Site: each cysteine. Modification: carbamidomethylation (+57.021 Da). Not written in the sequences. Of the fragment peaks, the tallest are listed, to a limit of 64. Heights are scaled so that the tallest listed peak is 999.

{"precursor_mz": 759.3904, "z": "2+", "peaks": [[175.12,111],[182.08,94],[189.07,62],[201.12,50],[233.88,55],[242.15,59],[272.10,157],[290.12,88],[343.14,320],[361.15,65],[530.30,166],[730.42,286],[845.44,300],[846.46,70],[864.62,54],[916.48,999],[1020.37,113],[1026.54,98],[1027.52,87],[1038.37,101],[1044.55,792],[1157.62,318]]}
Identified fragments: 175.12: y1, 530.30: y4, 730.42: y6, 845.44: y7, 916.48: y8, 1044.55: y9, 1157.62: y10, 189.07: b2, 290.12: b3, 361.15: b4, 1026.54: y9-H2O, 1027.52: y9-NH3, 272.10: b3-H2O, 343.14: b4-H2O, 201.12: internal TV, 242.15: internal LQ
Putative peptide: GMTALQADTVQNLR
Reliability: almost certain
Calculated mass: 1516.7668 Da | Precursor error: -0.3 ppm | Share of listed intensity explained: 89% | Source protein: Defective in cullin neddylation protein 1 (dcn-1, Q9U3C8) | Precursor neutral mass: 1516.766 Da | Residues whose order the peaks leave open: G1-M2, T9-V10, Q11-L13

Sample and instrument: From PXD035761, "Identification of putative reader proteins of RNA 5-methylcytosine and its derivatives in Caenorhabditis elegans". Derived from Caenorhabditis elegans. Sample conditions: material: whole worm lysate, RNA bait pulldown; time: gravid adult; medium: NGM plates with E. coli HB101. Proteins were proteolysed with trypsin. Data were collected on Q Exactive. Processing: isotope clusters collapsed and converted to charge 1; other peaks left as measured.